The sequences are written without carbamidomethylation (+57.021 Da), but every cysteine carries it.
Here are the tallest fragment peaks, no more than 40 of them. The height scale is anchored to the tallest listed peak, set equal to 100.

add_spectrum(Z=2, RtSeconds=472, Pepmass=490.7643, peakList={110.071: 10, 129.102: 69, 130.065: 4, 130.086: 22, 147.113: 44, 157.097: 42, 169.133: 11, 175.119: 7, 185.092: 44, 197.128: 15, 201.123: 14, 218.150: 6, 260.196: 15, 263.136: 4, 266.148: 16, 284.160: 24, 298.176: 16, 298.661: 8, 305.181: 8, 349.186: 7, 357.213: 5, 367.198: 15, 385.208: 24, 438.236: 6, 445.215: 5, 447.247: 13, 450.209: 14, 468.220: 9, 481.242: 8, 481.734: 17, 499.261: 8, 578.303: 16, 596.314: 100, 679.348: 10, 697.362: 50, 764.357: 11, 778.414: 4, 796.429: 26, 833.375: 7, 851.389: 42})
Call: SPVTPGSAHK
Certainty: fairly high, 90%
Runners-up: nothing close
Calculated monoisotopic mass: 979.5087 Da | Mass error: +5.5 ppm | Matched intensity: 75% | Taxon: Marchantia polymorpha
Matched peaks:
mz,ion
110.071,Imm-H
129.102,y_1-H2O+
130.086,y_1-NH3+
147.113,y_1+
157.097,a_2+
169.133,internal PV-CO
185.092,b_2+
197.128,internal PV
201.123,internal VT
266.148,b_3-H2O+
284.160,b_3+
298.176,internal PVT
298.661,y_6++
349.186,y_7++
357.213,a_4+
367.198,b_4-H2O+
385.208,b_4+
438.236,y_9-H2O++
447.247,y_9++
450.209,internal PGSAH
499.261,y_5+
578.303,y_6-H2O+
596.314,y_6+
679.348,b_8-H2O+
778.414,y_8-H2O+
796.429,y_8+
Probable co-eluting peptide: KSGESWSAK (2+, m/z 490.25): y_2+ 218.150, y_3+ 305.181, y_7+ 764.357, b_8+ 833.375, y_8+ 851.389

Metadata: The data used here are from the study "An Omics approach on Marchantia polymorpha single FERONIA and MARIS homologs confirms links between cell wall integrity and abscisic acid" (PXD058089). Organism of origin: Marchantia polymorpha. Conditions of this sample: run type: fraction series; material: thallus with rhizoids; pooled conditions: Tak-1, Tak-2, Mpfer-1, Mpmri-1; extract: strong cation exchange fractionation; fraction: SCX fraction 8. The proteins were cleaved with trypsin. Fragmentation: HCD; instrument: Q Exactive Plus.